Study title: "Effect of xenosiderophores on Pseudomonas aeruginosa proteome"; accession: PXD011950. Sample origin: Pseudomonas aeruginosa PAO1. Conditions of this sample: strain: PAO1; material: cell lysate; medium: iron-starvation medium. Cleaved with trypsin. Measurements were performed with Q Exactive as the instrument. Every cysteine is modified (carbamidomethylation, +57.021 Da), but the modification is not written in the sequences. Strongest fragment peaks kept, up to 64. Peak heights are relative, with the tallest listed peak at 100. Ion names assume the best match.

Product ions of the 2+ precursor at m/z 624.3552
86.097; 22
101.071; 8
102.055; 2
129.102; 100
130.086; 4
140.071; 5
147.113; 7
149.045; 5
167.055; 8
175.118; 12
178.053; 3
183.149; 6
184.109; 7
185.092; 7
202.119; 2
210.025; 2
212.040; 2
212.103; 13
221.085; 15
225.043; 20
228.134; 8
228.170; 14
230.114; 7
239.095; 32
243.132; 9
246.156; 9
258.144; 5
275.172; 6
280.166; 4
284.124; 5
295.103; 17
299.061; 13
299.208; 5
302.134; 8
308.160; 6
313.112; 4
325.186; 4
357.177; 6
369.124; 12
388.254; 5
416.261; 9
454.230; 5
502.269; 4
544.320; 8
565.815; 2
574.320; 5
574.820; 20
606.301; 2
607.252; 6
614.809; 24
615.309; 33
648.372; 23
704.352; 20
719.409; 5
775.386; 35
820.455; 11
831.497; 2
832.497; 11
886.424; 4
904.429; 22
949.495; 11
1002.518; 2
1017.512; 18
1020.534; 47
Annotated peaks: y1 +K at 147.113, y2 +Q at 275.172, y3 +L at 388.254, y5 +PY at 648.372, y6 +A at 719.409, y7 +T at 820.455, y8 +E at 949.495, y9 +A at 1020.534, y10(2+) +K at 574.820, b2 +VK at 228.170, b3 +A at 299.208, y1-18 at 129.102, y1-17 at 130.086, y2-17 at 258.144, y9-18 at 1002.518, y10-18(2+) at 565.815, internal AET-18 at 284.124, internal AET at 302.134, internal PYLQ at 502.269, imm. L/I at 86.097, imm. Q at 101.071, imm. E at 102.055
Match: VKAETAPYLQK
Estimated confidence: confident
Modifications: none
Formula: C57H94N14O17
Monoisotopic mass: 1246.6921 Da
Precursor error: +3.0 ppm
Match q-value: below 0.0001
Protein: Putrescine--pyruvate aminotransferase (spuC, Q9I6J2)
Residues: 351-361
Species: Pseudomonas aeruginosa
Precursor neutral mass: 1246.696 Da
Apparently also in the isolation window: QTLEACQAVAR (2+, m/z 623.81): y1 at 175.118, b2 at 230.114, y2 at 246.156, y4 at 416.261, y5 at 544.320, y6 at 704.352, y7 at 775.386, y8 at 904.429, y9 at 1017.512